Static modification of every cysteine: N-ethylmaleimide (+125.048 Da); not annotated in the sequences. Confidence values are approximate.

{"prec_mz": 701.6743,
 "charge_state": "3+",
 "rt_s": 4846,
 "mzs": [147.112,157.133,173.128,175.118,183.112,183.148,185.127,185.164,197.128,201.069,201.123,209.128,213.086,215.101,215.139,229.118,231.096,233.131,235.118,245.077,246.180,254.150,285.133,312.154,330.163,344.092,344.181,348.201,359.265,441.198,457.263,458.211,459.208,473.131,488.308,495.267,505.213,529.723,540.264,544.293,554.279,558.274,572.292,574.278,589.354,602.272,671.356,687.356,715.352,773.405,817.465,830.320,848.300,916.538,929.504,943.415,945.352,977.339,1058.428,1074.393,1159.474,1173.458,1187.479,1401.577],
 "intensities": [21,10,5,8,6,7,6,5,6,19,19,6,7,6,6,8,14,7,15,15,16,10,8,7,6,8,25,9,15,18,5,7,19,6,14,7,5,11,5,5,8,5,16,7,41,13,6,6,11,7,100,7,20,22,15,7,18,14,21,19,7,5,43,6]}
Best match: IPHFGYCDEVDLTELVK (prob. 0.99)
Molecular formula: C96H143N21O30S | Theoretical neutral mass: 2102.0030 Da | Error: -0.9 ppm | Share of listed intensity explained: 68% | Cleavages seen: 13 of 16 | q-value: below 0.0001 | Organism: Rattus norvegicus | Observed mass: 2102.001 Da | Residues the ladder does not order: I1-H3, G5-Y6
Annotation:
147.112 → y1
183.148 → a2
197.128 → LT-H2O internal
201.123 → EV-CO internal
213.086 → TE-H2O internal
215.101 → VD internal
215.139 → LT internal
229.118 → EV internal
231.096 → TE internal
235.118 → PH internal
245.077 → DE internal
246.180 → y2
285.133 → HF internal
312.154 → DLT-H2O internal
330.163 → DLT internal
344.092 → CD internal
344.181 → LTE internal
348.201 → b3
359.265 → y3
457.263 → LTEL internal
459.208 → DLTE internal
473.131 → CDE internal
488.308 → y4
495.267 → b4
529.723 → b8++
572.292 → y10-NH3++
589.354 → y5
602.272 → PHFGY internal
687.356 → a6
715.352 → b6
817.465 → y7
916.538 → y8
943.415 → b7
1058.428 → b8
1187.479 → b9
1401.577 → b11

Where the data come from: Sample origin: Rattus norvegicus. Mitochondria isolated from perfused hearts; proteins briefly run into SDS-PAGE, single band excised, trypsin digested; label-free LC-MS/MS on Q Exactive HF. Conditions of this sample: material: cardiac mitochondria; treatment: ex vivo ischemia-reperfusion; medium: hyperglycemic Krebs-Henseleit buffer. The proteins underwent trypsin digestion. The peptides were measured on Q Exactive HF.